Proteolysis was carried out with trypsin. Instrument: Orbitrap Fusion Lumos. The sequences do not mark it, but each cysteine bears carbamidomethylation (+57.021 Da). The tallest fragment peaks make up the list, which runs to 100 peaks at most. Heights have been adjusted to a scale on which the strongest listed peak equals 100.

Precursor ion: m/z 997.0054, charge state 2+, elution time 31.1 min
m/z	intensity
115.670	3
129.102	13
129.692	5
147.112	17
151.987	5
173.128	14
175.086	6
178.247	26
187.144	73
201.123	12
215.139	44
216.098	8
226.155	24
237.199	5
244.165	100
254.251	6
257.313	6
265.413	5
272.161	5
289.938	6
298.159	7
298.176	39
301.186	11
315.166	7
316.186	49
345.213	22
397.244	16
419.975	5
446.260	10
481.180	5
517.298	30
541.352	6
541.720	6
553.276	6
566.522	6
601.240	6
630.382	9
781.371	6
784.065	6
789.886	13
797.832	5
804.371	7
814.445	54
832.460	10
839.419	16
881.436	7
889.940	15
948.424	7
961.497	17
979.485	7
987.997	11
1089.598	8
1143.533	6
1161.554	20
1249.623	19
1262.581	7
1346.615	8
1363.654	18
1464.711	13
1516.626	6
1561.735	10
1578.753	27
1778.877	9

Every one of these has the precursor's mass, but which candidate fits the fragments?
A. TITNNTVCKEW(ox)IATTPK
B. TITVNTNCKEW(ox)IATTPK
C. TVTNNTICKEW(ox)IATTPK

Selected: B, TITVNTNCKEW(ox)IATTPK. Matched fragment ions of the b and y series: 17 for A, 19 for B and 13 for C.

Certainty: 90%
Peak annotations: y(1)-H2O+ = 129.102; y(1)+ = 147.112; internal TV-CO = 173.128; a(2)+ = 187.144; internal TV = 201.123; b(2)+ = 215.139; internal NT = 216.098; y(2)-H2O+ = 226.155; y(2)+ = 244.165; b(3)-H2O+ = 298.176; internal TVN = 315.166; b(3)+ = 316.186; y(3)+ = 345.213; b(4)-H2O+ = 397.244; y(4)+ = 446.260; y(5)+ = 517.298; y(6)+ = 630.382; y(13)-NH3++ = 781.371; y(13)++ = 789.886; y(7)-H2O+ = 814.445; y(7)+ = 832.460; y(14)++ = 839.419; y(15)++ = 889.940; y(8)+ = 961.497; parent-H2O++ = 987.997; y(9)+ = 1089.598; b(10)+ = 1161.554; y(10)+ = 1249.623; b(11)-NH3+ = 1346.615; y(12)+ = 1464.711; y(13)-NH3+ = 1561.735; y(13)+ = 1578.753; y(15)+ = 1778.877